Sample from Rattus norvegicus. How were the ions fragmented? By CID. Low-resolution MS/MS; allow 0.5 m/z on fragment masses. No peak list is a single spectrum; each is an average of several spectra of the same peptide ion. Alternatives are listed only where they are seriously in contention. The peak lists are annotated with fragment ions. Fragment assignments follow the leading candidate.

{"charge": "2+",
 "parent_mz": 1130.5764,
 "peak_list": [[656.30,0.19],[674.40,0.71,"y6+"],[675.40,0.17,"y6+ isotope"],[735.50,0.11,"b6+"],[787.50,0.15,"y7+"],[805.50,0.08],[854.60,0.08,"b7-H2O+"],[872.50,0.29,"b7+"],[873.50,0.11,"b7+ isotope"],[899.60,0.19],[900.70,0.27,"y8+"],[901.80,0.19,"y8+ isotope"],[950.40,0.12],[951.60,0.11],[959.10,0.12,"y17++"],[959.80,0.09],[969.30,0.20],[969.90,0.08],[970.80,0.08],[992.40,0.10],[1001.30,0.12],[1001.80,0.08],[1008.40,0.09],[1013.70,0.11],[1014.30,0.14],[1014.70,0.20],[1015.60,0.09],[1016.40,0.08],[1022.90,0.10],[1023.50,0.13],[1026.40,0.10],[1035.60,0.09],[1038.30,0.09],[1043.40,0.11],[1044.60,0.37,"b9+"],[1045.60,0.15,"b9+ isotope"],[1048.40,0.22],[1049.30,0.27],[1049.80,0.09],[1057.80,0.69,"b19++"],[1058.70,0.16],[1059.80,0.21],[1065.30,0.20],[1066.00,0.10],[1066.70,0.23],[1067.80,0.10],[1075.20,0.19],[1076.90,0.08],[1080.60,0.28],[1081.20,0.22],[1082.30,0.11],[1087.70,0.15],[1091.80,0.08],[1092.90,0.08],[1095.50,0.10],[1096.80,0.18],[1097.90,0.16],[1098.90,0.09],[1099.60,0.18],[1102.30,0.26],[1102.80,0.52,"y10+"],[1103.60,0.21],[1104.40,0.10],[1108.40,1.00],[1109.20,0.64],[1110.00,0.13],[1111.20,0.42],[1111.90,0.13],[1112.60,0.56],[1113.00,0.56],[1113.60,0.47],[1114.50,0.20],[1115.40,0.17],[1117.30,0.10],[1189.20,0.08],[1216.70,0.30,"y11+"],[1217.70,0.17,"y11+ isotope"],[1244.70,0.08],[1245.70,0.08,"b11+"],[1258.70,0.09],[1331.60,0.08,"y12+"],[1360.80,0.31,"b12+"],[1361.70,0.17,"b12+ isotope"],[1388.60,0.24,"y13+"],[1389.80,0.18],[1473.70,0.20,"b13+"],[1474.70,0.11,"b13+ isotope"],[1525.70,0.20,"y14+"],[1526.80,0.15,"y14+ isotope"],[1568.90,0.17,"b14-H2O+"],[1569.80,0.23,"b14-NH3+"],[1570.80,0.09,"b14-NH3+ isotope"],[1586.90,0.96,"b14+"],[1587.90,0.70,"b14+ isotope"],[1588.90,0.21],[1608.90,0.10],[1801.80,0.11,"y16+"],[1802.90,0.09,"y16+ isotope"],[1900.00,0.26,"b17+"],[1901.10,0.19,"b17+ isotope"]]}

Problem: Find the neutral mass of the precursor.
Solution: It comes to 2259.138 Da, via (m/z − 1.00728) × 2.

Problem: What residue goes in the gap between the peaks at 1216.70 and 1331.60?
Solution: Observed difference: 114.90. Matching residue: aspartate (D). Residue mass: 115.03.

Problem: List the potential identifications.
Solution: SKKDYLHGDNSDIIPTDTIK [0.99]